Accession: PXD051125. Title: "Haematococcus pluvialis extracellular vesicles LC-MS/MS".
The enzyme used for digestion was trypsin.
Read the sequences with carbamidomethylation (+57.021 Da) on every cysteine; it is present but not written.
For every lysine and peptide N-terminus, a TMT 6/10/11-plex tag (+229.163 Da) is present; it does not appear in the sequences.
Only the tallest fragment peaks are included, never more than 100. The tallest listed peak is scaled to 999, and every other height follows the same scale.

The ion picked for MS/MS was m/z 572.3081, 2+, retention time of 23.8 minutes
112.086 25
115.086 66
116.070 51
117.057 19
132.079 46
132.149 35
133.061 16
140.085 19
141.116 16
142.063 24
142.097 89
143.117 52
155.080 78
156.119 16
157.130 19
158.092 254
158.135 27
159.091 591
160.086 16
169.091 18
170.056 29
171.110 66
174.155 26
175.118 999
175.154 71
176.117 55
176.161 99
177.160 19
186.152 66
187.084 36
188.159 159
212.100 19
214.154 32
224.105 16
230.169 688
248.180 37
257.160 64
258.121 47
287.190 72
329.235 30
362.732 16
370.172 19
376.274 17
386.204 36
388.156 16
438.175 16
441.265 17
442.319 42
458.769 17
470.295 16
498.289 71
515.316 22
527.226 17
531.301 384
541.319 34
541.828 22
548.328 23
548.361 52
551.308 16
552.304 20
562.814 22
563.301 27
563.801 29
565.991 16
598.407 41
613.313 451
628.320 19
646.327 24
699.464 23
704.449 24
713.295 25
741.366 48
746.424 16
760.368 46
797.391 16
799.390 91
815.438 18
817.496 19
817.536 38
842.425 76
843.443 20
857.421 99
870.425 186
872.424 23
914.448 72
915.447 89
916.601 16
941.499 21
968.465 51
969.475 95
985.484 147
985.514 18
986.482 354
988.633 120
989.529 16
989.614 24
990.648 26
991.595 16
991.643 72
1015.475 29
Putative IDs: {"GPGGDWAVR": 0.99}
PTMs: only the fixed ones | Calculated mass: 1142.6035 Da | Order not fixed by the main ion series: none
Assigned peaks: 175.118 (y1+) | 531.301 (y4+) | 646.327 (y5+) | 760.368 (y7+) | 857.421 (y8+) | 287.190 (b1+) | 441.265 (b3+) | 498.289 (b4+) | 613.313 (b5+) | 799.390 (b6+) | 870.425 (b7+) | 158.092 (y1-NH3+) | 257.160 (y2-NH3+) | 628.320 (y5-H2O+) | 563.301 (prec-H2O++) | 143.117 (AV-CO internal) | 155.080 (PG internal) | 171.110 (AV internal) | 212.100 (PGG internal) | 258.121 (WA internal) | 112.086 (immonium R-NH3) | 159.091 (immonium W) | 230.169 (cleaved tag) | 563.801 (prec-H2O++ isotope)